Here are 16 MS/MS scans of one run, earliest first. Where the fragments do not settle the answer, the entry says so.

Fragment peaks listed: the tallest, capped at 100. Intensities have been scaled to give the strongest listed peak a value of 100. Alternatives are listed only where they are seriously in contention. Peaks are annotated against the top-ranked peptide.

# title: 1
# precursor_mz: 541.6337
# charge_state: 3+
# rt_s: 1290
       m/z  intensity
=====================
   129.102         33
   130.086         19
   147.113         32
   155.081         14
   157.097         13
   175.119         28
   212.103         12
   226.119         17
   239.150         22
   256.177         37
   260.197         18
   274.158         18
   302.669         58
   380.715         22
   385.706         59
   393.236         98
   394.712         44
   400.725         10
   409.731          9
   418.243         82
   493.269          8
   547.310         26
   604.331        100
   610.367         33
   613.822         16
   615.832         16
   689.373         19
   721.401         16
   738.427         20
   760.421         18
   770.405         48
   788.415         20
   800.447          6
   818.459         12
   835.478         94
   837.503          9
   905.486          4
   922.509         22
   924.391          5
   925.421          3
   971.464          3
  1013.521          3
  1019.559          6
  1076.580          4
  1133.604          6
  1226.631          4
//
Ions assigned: 604.331 (b6), 393.236 (b3), 835.478 (y7), 418.243 (y7²⁺), 385.706 (b8-H2O²⁺), 302.669 (b6²⁺), 770.405 (b8-H2O), 394.712 (b8²⁺), 256.177 (b2), 129.102 (y1-H2O), 610.367 (y5), 147.113 (y1), 547.310 (b5), 239.150 (b2-NH3), 922.509 (y8), 788.415 (b8), 738.427 (y6), 689.373 (internal-PQVNHL), 130.086 (y1-NH3), 760.421 (a8), 274.158 (b5²⁺), 260.197 (y2), 226.119 (internal-PQ), 615.832 (y12²⁺), 613.822 (b12²⁺), 721.401 (y6-NH3), 155.081 (internal-PG), 818.459 (y7-NH3), 212.103 (internal-PGG), 409.731 (y7-NH3²⁺), 1019.559 (y9), 1133.604 (y11), 1076.580 (y10), 1226.631 (b12), 905.486 (y8-NH3), 1013.521 (b10)
Proposed sequence: VRHPGGPSPQVNHLK
Posterior probability: 0.99
Calculated monoisotopic mass: 1621.8801 Da
Precursor mass error: -0.5 ppm
Share of listed intensity explained: 91%
Cleavages seen: 12 of 14

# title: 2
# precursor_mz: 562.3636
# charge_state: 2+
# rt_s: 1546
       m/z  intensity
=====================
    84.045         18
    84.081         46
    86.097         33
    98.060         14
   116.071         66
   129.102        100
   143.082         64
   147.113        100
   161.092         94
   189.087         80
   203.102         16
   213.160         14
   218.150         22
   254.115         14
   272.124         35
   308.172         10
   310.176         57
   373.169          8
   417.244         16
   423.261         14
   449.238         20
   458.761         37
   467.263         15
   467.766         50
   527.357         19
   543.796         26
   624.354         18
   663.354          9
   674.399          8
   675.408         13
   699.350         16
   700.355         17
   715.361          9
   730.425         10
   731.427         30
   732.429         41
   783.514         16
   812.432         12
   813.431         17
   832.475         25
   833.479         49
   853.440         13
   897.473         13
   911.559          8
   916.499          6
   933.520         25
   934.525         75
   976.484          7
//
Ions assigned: 147.113 (y1), 129.102 (y1-H2O), 84.081 (Imm-K-NH3), 86.097 (Imm-L/I), 218.150 (y2), 527.357 (y5), 84.045 (Imm-Q-NH3), 783.514 (y7), 213.160 (b2), 911.559 (y8)
Proposed sequence: VLQKQPLVAK
Posterior probability: 0.90
Calculated monoisotopic mass: 1122.7125 Da
Precursor mass error: +0.1 ppm
Share of listed intensity explained: 26%
Cleavages seen: 5 of 9

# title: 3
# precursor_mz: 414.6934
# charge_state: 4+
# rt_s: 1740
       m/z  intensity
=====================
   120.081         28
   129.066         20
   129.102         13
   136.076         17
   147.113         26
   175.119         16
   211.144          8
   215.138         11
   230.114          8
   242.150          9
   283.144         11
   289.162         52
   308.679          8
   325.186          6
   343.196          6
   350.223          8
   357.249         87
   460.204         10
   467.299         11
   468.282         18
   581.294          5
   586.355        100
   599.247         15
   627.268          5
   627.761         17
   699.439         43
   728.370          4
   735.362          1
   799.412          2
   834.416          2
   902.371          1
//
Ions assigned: 289.162 (y3), 120.081 (Imm-F), 627.761 (b11²⁺), 136.076 (Imm-Y), 175.119 (y1), 599.247 (b10²⁺), 460.204 (b8²⁺), 902.371 (b8-NH3)
Proposed sequence: FDDRGRGDYDGIGGR
Posterior probability: 0.90
Calculated monoisotopic mass: 1654.7448 Da
Precursor mass error: -0.2 ppm
Share of listed intensity explained: 28%
Cleavages seen: 5 of 14
Likely also present: GAITQPLK, 2+, precursor 414.25. Ions: 129.066 (b2), 147.113 (y1), 242.150 (b3), 343.196 (b4), 357.249 (y3), 586.355 (y5), 699.439 (y6)

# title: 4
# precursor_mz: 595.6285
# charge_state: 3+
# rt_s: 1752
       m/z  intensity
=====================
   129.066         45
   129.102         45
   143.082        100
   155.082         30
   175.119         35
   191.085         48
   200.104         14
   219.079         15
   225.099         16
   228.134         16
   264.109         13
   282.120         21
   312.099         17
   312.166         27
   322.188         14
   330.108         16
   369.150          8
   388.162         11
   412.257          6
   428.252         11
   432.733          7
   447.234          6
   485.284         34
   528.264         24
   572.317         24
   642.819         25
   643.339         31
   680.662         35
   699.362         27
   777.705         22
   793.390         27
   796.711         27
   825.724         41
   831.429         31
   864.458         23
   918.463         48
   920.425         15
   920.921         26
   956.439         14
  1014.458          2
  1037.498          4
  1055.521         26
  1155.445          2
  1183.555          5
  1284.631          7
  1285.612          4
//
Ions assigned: 918.463 (y9), 129.066 (b2), 175.119 (y1), 485.284 (y4), 831.429 (y8), 793.390 (y15²⁺), 699.362 (y13²⁺), 1055.521 (y10), 642.819 (y12²⁺), 528.264 (y10²⁺), 572.317 (y5), 200.104 (b3), 388.162 (b5), 1284.631 (y12)
Proposed sequence: AGAGMITQHSSTASPVNR
Posterior probability: 0.99
Calculated monoisotopic mass: 1783.8635 Da
Precursor mass error: +0.1 ppm
Share of listed intensity explained: 36%
Cleavages seen: 10 of 17

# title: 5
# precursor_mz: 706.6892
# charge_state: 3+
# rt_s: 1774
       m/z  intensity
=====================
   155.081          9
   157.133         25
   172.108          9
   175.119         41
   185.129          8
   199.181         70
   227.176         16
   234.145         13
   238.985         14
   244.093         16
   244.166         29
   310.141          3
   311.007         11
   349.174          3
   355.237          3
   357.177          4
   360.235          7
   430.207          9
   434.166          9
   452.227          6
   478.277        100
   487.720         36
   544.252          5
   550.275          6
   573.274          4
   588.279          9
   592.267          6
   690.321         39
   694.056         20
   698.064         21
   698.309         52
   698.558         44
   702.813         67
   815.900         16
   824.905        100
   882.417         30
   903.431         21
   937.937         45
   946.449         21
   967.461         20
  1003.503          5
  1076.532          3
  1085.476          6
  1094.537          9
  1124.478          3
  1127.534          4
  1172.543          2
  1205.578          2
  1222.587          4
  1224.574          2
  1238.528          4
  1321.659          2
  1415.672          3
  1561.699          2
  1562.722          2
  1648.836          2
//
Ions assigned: 824.905 (y14²⁺), 478.277 (internal-VQHL), 199.181 (a2), 937.937 (y16-NH3²⁺), 882.417 (y15²⁺), 946.449 (y16²⁺), 815.900 (y14-H2O²⁺), 227.176 (b2), 234.145 (y2), 1094.537 (y9), 1222.587 (y10), 357.177 (internal-IQD), 355.237 (b3), 1076.532 (y9-H2O), 349.174 (y3), 1321.659 (y11), 1205.578 (y10-NH3)
Proposed sequence: LIQDPETVQHLDRHSDSK
Posterior probability: 0.90
Calculated monoisotopic mass: 2117.0501 Da
Precursor mass error: -2.1 ppm
Share of listed intensity explained: 43%
Cleavages seen: 8 of 17

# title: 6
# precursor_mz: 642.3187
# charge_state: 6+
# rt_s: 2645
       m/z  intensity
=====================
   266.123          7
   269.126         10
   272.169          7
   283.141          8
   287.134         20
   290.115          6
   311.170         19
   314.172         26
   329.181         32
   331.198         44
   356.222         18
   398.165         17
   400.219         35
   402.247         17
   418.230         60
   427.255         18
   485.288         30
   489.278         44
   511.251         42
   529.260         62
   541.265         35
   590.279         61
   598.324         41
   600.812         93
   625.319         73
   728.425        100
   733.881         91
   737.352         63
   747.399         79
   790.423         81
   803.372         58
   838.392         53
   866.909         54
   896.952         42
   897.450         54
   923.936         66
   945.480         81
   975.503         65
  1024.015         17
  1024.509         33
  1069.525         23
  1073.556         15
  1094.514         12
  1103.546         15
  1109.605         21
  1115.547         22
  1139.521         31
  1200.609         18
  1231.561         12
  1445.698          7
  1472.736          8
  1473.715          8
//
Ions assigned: 945.480 (y17²⁺), 923.936 (b15²⁺), 737.352 (y7), 590.279 (y6), 418.230 (y4), 866.909 (b14²⁺), 897.450 (y16²⁺ iso1), 838.392 (y8), 331.198 (y3), 896.952 (y16²⁺), 400.219 (y4-H2O), 1024.509 (b8), 329.181 (internal-LTN), 1139.521 (b9), 314.172 (y3-NH3), 287.134 (y6-NH3²⁺), 311.170 (internal-LTN-H2O), 1094.514 (y10), 1231.561 (y11), 1473.715 (b12-NH3), 1445.698 (y13)
Proposed sequence: DLHRYPNQDHLTNQNLPPIHTLHQQTFGDSPSK
Posterior probability: 0.90
Calculated monoisotopic mass: 3847.8779 Da
Precursor mass error: -2.4 ppm
Share of listed intensity explained: 42%
Cleavages seen: 14 of 32

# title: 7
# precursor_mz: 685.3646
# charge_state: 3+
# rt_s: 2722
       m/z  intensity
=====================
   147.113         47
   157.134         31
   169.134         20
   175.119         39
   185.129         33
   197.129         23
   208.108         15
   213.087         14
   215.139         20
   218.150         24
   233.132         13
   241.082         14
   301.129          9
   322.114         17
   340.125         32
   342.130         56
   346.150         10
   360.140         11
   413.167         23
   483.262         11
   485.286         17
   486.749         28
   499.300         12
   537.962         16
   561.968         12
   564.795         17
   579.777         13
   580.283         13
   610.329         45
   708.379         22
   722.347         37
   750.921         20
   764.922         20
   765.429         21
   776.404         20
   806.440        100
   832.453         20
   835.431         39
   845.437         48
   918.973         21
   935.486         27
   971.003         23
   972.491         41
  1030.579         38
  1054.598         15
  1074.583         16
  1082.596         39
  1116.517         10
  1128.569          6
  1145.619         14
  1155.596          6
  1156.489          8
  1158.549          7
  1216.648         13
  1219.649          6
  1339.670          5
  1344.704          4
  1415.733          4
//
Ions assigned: 845.437 (b16²⁺), 147.113 (y1), 610.329 (b12²⁺), 972.491 (y8), 1082.596 (b11), 835.431 (y7), 722.347 (y6), 185.129 (b2), 157.134 (a2), 486.749 (y8²⁺), 935.486 (y17²⁺), 218.150 (y2), 971.003 (y18²⁺), 918.973 (b17²⁺), 1054.598 (a11), 483.262 (b10-H2O²⁺), 1219.649 (b12)
Proposed sequence: LAADGRGLQTVHINENFAK
Posterior probability: 0.90
Calculated monoisotopic mass: 2053.0705 Da
Precursor mass error: +0.7 ppm
Share of listed intensity explained: 40%
Cleavages seen: 8 of 18

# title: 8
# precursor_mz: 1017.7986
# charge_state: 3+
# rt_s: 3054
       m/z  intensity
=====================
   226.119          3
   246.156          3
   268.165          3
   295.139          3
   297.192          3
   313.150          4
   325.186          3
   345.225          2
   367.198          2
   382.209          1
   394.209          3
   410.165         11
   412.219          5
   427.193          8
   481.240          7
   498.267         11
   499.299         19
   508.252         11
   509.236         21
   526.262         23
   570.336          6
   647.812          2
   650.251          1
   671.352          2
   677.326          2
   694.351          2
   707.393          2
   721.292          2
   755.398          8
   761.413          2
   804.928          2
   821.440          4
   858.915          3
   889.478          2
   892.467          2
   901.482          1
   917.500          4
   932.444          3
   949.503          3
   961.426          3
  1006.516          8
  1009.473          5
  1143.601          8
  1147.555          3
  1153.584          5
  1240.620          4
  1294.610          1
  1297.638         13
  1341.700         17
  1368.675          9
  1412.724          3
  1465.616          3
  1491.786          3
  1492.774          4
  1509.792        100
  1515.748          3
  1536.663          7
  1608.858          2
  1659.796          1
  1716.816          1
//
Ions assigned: 1147.555 (y10), 268.165 (b3), 345.225 (y3), 647.812 (y11²⁺), 901.482 (y8), 1294.610 (y11)
Proposed sequence: VAPYRPDQQVEEDDDFMDENQGKGIR
Posterior probability: 0.60
Likely also present: GNFGGSFAGSFGGAGGHAPGVAR, 2+, precursor 1017.98. Ions: 246.156 (y2), 499.299 (y5), 570.336 (y6), 707.393 (y7), 821.440 (y9), 892.467 (y10), 1006.516 (y12), 1153.584 (y13), 1240.620 (y14), 1297.638 (y15), 1368.675 (y16), 1465.616 (b17), 1515.748 (y17), 1536.663 (b18), 1659.796 (y19), 1716.816 (y20)

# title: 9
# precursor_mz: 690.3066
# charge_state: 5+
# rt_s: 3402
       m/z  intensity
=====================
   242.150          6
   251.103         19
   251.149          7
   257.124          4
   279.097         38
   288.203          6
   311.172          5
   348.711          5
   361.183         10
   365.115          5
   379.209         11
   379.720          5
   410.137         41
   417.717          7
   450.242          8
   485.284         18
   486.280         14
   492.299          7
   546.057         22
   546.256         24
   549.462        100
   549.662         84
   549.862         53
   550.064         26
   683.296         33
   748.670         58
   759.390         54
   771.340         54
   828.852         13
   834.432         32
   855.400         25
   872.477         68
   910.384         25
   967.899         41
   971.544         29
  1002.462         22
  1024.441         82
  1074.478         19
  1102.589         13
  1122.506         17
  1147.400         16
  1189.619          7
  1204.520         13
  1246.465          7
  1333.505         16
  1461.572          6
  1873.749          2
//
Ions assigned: 1024.441 (y17²⁺), 748.670 (y19³⁺), 771.340 (y13²⁺), 967.899 (y16²⁺), 683.296 (y17³⁺), 910.384 (y15²⁺), 1122.506 (y19²⁺), 828.852 (y14²⁺), 1204.520 (b11), 311.172 (internal-NPV)
Proposed sequence: DSFDDRGPSLNPVLDYDHGSRSQESGYYDR
Posterior probability: 0.60
Likely also present: DYMVLATHFQR, 2+, precursor 690.84. Ions: 279.097 (b2), 410.137 (b3), 450.242 (y3), 759.390 (y6), 872.477 (y7), 971.544 (y8), 1102.589 (y9)

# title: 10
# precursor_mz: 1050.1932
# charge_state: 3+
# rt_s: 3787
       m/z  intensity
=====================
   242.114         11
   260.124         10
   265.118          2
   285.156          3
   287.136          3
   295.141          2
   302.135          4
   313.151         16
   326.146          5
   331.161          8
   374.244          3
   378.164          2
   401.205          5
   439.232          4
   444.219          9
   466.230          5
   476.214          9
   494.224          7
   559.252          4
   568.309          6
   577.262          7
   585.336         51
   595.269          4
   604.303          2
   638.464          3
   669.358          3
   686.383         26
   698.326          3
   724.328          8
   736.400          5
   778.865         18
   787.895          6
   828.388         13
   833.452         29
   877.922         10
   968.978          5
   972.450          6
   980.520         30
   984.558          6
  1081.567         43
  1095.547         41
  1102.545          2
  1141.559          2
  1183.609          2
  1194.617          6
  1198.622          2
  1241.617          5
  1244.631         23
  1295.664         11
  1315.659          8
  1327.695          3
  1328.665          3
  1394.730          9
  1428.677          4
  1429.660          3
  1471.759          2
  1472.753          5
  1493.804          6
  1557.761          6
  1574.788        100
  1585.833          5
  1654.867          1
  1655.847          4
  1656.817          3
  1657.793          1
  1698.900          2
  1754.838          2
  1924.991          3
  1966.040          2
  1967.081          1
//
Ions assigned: 1574.788 (prec²⁺), 1095.547 (y9), 828.388 (b16²⁺), 1295.664 (y11), 877.922 (b17²⁺), 1394.730 (y12), 1194.617 (y10), 1493.804 (y13), 968.978 (b19-H2O²⁺), 736.400 (y6), 698.326 (b6), 1141.559 (b11), 1754.838 (b17)
Proposed sequence: MKETAHSVLGSDANDVVVTVPFDFGEKQK
Posterior probability: 0.90
Calculated monoisotopic mass: 3147.5547 Da
Precursor mass error: +1.0 ppm
Share of listed intensity explained: 32%
Cleavages seen: 8 of 28
Likely also present: SVDVILDDDLVDKVKPGDR, 2+, precursor 1049.56. Ions: 302.135 (b3), 401.205 (b4), 444.219 (y4), 972.450 (b9)

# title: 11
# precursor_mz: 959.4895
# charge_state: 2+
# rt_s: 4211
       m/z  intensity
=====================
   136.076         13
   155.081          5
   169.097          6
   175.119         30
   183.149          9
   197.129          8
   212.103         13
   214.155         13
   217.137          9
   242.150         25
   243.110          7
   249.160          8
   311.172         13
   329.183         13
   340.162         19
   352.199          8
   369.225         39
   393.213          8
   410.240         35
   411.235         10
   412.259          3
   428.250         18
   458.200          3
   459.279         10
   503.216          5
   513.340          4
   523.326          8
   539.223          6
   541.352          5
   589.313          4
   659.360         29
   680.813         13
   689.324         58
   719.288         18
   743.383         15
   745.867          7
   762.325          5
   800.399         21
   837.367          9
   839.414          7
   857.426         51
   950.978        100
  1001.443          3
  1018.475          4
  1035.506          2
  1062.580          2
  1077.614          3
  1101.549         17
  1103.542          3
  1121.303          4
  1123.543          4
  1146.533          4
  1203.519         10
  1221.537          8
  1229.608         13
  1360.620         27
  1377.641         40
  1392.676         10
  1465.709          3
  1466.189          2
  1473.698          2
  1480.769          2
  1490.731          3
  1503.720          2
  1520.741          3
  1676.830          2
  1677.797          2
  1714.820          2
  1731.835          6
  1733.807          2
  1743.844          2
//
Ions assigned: 950.978 (prec-NH3²⁺), 689.324 (y11²⁺), 1377.641 (y11), 410.240 (b4-H2O), 175.119 (y1), 659.360 (y5), 1360.620 (y11-NH3), 242.150 (b2), 428.250 (b4), 719.288 (internal-PPMMFD), 214.155 (a2), 680.813 (y11-NH3²⁺), 329.183 (b3), 311.172 (b3-H2O), 459.279 (y3), 523.326 (b5-H2O), 745.867 (y12²⁺), 1490.731 (y12), 1473.698 (y12-NH3), 1743.844 (b15), 1676.830 (y14)
Proposed sequence: QLSVIPPMMFDAEQRR
Posterior probability: 0.90
Calculated monoisotopic mass: 1916.9601 Da
Precursor mass error: +2.3 ppm
Share of listed intensity explained: 53%
Cleavages seen: 7 of 15
Likely also present: MIQNQNAAFQPNQYQMLGGPGGYPPR, 3+, precursor 959.79. Ions: 369.225 (y3), 589.313 (y5), 743.383 (y7), 857.426 (y9), 1018.475 (b9), 1101.549 (y11), 1146.533 (b10), 1229.608 (y12), 1392.676 (y13), 1520.741 (y14), 1731.835 (y16)

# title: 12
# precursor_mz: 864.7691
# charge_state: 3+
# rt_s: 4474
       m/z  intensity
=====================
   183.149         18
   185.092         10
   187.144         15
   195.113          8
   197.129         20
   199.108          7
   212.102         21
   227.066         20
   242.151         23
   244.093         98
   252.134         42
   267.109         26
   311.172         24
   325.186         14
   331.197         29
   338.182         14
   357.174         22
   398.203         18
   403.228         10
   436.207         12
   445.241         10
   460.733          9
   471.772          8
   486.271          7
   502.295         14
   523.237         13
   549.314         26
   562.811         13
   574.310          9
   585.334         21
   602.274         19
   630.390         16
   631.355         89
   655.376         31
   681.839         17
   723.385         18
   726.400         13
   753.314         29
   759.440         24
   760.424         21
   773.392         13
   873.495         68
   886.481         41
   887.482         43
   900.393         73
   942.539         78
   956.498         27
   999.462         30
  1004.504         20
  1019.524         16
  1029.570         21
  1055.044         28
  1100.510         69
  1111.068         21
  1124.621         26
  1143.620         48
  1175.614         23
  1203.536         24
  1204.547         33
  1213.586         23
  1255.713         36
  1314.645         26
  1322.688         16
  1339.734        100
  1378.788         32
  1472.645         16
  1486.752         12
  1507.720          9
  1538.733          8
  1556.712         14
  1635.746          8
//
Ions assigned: 956.498 (b8), 759.440 (y6), 585.334 (b5), 1004.504 (y16²⁺), 630.390 (y5), 1472.645 (b12), 502.295 (y4), 403.228 (y3), 1635.746 (b13)
Proposed sequence: KVEEVLEEEEEEYVVEKVLDR
Posterior probability: 0.90
Calculated monoisotopic mass: 2591.2854 Da
Precursor mass error: +0.0 ppm
Share of listed intensity explained: 8%
Cleavages seen: 8 of 20

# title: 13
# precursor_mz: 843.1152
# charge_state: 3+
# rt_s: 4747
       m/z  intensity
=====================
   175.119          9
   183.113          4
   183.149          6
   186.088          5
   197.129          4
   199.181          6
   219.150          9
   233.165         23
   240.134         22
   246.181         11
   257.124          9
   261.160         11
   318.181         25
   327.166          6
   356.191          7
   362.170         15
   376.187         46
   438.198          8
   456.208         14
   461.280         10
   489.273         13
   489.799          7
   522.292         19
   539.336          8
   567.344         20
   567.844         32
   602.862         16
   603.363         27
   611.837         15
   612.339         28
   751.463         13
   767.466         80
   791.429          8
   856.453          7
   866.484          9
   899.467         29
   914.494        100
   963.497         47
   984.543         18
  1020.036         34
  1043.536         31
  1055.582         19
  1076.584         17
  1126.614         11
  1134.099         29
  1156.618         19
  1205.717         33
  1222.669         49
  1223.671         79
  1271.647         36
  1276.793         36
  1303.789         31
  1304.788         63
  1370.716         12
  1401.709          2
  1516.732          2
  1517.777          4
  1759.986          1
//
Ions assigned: 963.497 (y16²⁺), 376.187 (b3), 1020.036 (y17²⁺), 1134.099 (y19²⁺), 899.467 (y15²⁺), 233.165 (a2), 1076.584 (y18²⁺), 489.273 (b4), 751.463 (y6), 261.160 (b2), 461.280 (a4), 175.119 (y1), 866.484 (y7), 791.429 (y13²⁺)
Proposed sequence: LFDLIQSELYARPDDIHVNIR
Posterior probability: 0.90
Calculated monoisotopic mass: 2526.3231 Da
Precursor mass error: +0.3 ppm
Share of listed intensity explained: 24%
Cleavages seen: 9 of 20
Likely also present: GVAGALRPLLQGAVPAASEPPVLDVK, 3+, precursor 842.49. Ions: 246.181 (y2), 356.191 (b5), 767.466 (y7), 1222.669 (y12), 1303.789 (b14)

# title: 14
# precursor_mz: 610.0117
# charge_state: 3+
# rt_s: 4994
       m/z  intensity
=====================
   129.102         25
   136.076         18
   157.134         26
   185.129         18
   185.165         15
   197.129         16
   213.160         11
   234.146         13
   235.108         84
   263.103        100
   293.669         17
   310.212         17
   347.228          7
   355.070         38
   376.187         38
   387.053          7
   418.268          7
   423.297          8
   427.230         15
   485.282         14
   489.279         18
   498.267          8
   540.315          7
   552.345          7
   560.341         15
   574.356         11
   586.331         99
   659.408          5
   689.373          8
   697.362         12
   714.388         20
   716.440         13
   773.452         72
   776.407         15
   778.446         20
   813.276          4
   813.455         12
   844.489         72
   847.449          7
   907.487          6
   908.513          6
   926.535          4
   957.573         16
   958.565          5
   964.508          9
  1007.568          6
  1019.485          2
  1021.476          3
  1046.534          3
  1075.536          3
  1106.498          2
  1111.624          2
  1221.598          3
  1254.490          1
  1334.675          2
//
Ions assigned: 586.331 (y16³⁺), 157.134 (a2), 129.102 (y1-H2O), 778.446 (y7), 185.129 (b2), 813.455 (y15-H2O²⁺), 574.356 (y5), 964.508 (y9), 907.487 (y8), 1075.536 (y10-NH3)
Proposed sequence: ALPVLIEQGEGFSQVLK
Posterior probability: 0.90
Calculated monoisotopic mass: 1827.0142 Da
Precursor mass error: -0.5 ppm
Share of listed intensity explained: 23%
Cleavages seen: 6 of 16
Likely also present: DFLAGGVAAAISK, 2+, precursor 610.34. Ions: 234.146 (y2), 263.103 (b2), 347.228 (y3), 376.187 (b3), 418.268 (y4), 560.341 (y6), 659.408 (y7), 773.452 (y9), 844.489 (y10), 957.573 (y11)

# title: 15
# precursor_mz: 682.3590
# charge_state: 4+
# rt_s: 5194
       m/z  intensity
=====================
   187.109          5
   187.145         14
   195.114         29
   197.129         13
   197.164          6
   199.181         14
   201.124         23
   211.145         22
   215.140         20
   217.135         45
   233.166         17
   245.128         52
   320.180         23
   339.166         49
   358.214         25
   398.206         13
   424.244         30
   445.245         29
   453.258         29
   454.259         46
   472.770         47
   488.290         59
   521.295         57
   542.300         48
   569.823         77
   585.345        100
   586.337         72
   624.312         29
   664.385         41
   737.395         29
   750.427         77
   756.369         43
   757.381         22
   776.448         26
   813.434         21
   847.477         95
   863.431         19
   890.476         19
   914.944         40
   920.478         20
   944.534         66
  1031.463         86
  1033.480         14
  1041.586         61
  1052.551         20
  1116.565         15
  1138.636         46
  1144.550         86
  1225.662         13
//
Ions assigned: 847.477 (y7), 1144.550 (b12), 1031.463 (b11), 569.823 (y10²⁺), 750.427 (y6), 944.534 (y8), 1041.586 (y9), 521.295 (y9²⁺), 245.128 (internal-PF), 542.300 (internal-PFLSP), 472.770 (y8²⁺), 1138.636 (y10), 217.135 (internal-PF-CO), 756.369 (b8), 424.244 (y7²⁺), 445.245 (internal-PFLS), 195.114 (internal-PP), 358.214 (internal-LPF), 201.124 (internal-LS), 211.145 (internal-LP), 1225.662 (y11), 398.206 (b4)
Proposed sequence: KGPDPGGFMSGLPFLSPPPPPLDLHR
Posterior probability: 0.90
Calculated monoisotopic mass: 2725.4050 Da
Precursor mass error: +0.7 ppm
Share of listed intensity explained: 58%
Cleavages seen: 10 of 25

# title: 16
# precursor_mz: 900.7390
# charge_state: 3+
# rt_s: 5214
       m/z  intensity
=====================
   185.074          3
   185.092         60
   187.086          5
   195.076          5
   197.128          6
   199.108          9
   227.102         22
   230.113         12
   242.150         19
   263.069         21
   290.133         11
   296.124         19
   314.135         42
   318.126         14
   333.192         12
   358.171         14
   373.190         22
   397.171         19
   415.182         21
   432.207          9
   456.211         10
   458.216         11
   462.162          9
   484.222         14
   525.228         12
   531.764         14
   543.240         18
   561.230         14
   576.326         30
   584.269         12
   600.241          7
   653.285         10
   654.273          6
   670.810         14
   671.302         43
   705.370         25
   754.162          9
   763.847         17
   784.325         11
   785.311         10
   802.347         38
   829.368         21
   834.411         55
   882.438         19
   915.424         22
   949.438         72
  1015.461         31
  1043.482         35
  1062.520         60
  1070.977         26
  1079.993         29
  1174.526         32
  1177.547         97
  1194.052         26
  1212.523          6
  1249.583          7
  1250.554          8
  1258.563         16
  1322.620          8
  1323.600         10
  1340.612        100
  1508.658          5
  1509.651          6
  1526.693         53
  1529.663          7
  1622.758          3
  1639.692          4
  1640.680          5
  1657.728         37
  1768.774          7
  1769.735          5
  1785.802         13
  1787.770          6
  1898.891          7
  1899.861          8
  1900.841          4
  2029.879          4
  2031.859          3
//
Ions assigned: 1340.612 (y10), 1177.547 (y9), 949.438 (y7), 1062.520 (y8), 185.092 (b2), 834.411 (y6), 1526.693 (y11), 671.302 (b6), 314.135 (b3), 802.347 (b7), 1657.728 (y12), 1043.482 (b9), 1174.526 (b10), 1015.461 (y15²⁺), 576.326 (y4), 1194.052 (y18²⁺), 1070.977 (y16-NH3²⁺), 705.370 (y5), 227.102 (internal-PE), 915.424 (b8), 373.190 (internal-QML), 829.368 (y12²⁺), 415.182 (b4), 242.150 (internal-LQ), 296.124 (b3-H2O), 397.171 (b4-H2O), 543.240 (b5), 763.847 (y11²⁺), 1258.563 (y19²⁺), 670.810 (y10²⁺), 318.126 (internal-MW), 531.764 (y8²⁺), 358.171 (internal-TQQ), 1785.802 (y13), 525.228 (b5-H2O), 333.192 (y2), 584.269 (internal-PETQQ), 230.113 (internal-TQ), 290.133 (internal-MW-CO), 784.325 (b7-H2O), 456.211 (internal-PETQ), 653.285 (b6-H2O), 785.311 (b7-NH3), 199.108 (internal-PE-CO), 1768.774 (y13-NH3), 1898.891 (y14), 654.273 (b6-NH3), 1509.651 (y11-NH3)
Proposed sequence: SPETQQMLQMWYDLDEESRWK
Posterior probability: 0.85
Runners-up: PSETQQMLQMWYDLDEESRWK 0.15
These differ by one swap of neighbours.
Calculated monoisotopic mass: 2699.1996 Da
Precursor mass error: -1.6 ppm
Share of listed intensity explained: 83%
Cleavages seen: 17 of 20

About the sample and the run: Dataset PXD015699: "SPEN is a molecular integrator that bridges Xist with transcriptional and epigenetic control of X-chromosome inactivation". Species of origin: Mus musculus. Experimental condition: material: nuclear extract; extract: GFP-trap immunoprecipitate. Enzyme: trypsin. Fragment spectra were generated by HCD and measured on Q Exactive HF-X.